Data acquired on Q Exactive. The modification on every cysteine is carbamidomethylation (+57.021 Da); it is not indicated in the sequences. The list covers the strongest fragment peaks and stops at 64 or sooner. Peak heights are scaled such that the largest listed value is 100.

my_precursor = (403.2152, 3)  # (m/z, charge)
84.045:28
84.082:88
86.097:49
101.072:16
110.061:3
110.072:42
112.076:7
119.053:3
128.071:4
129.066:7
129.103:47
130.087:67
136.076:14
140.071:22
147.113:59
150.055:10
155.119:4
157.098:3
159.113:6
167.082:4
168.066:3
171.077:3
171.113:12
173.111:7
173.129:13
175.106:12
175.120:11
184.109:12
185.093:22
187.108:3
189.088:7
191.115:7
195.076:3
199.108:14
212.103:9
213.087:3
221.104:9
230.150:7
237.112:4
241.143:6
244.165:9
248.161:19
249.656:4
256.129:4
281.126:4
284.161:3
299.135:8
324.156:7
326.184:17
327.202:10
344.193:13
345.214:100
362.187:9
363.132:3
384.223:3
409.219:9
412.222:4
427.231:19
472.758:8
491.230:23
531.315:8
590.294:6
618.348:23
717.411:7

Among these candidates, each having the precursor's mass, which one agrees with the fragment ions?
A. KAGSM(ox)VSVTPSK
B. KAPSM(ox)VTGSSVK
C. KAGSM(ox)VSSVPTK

Selected: C, KAGSM(ox)VSSVPTK. Number of matched b and y ions: 7 for A, 2 for B and 10 for C.

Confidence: 99%
Peaks accounted for: 84.082 -> Imm-K-NH3, 129.103 -> y1-H2O+, 130.087 -> y1-NH3+, 147.113 -> y1+, 173.111 -> y3++, 230.150 -> y2-H2O+, 237.112 -> b5-H2O++, 248.161 -> y2+, 284.161 -> int SVP, 326.184 -> b4-H2O+, 327.202 -> y3-H2O+, 344.193 -> b4+, 345.214 -> y3+, 363.132 -> int AGSM(ox), 427.231 -> b5-CH4SO+, 491.230 -> b5+, 531.315 -> y5+, 590.294 -> b6+, 618.348 -> y6+, 717.411 -> y7+